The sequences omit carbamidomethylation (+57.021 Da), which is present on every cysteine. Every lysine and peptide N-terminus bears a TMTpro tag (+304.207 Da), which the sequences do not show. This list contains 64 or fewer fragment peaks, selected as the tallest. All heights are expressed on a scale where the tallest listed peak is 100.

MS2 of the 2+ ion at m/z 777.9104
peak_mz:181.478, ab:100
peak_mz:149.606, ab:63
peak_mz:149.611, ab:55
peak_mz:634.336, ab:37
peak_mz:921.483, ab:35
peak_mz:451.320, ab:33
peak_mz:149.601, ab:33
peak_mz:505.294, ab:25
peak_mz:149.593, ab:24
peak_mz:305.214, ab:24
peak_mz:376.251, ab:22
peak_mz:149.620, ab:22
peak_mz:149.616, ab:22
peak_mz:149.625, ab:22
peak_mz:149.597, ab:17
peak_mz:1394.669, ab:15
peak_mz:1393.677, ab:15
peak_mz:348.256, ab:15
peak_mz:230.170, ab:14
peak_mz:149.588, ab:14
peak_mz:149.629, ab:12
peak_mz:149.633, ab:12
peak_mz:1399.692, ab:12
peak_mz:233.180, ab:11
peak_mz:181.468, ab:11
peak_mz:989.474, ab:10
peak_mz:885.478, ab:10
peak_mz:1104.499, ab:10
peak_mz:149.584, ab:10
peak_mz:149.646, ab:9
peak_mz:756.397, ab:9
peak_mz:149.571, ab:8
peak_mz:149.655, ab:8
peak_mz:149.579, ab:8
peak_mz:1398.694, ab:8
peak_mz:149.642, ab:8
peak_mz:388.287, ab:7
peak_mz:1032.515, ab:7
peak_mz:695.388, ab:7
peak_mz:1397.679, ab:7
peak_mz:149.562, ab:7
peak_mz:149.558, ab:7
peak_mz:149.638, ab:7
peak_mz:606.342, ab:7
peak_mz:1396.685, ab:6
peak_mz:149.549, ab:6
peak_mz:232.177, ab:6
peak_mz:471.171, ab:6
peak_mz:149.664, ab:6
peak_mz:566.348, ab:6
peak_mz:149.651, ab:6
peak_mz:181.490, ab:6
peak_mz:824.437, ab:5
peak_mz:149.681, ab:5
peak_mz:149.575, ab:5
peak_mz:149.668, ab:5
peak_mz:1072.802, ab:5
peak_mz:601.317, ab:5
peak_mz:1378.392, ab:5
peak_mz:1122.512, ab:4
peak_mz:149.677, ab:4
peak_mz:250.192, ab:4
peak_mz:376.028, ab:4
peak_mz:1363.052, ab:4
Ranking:
  AEEPEEDK 99%
Mods: only the fixed ones
Molecular formula: C54[13C]14H109N11[15N]4O25
Calculated mass: 1553.8070 Da
Precursor mass error: -0.5 ppm
Bonds covered: 7 of 7
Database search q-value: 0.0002
From protein: Protein Noxp20 (Fam114a1, Q9D281)
Protein's organism: Mus musculus
Measured neutral mass: 1553.806 Da
Residues the ladder does not order: none
Ions assigned: tag ion 305.214; a1 348.256; b1 376.251; y1 451.320; internal PEED 471.171; b2 505.294; y2 566.348; a3 606.342; b3 634.336; y3 695.388; y4 824.437; y5 921.483; b6 989.474; y6-18 1032.515; b7 1104.499

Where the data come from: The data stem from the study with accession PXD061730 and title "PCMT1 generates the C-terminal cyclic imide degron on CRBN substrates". Species listed for the study: Homo sapiens and Mus musculus. Conditions of this sample: run type: fraction series; material: hippocampus; tmt channels: wild type and Crbn knockout mice (4 each); fraction: 10. The proteins were cleaved with trypsin. Instrument used: Orbitrap Eclipse. Fragmentation used: HCD.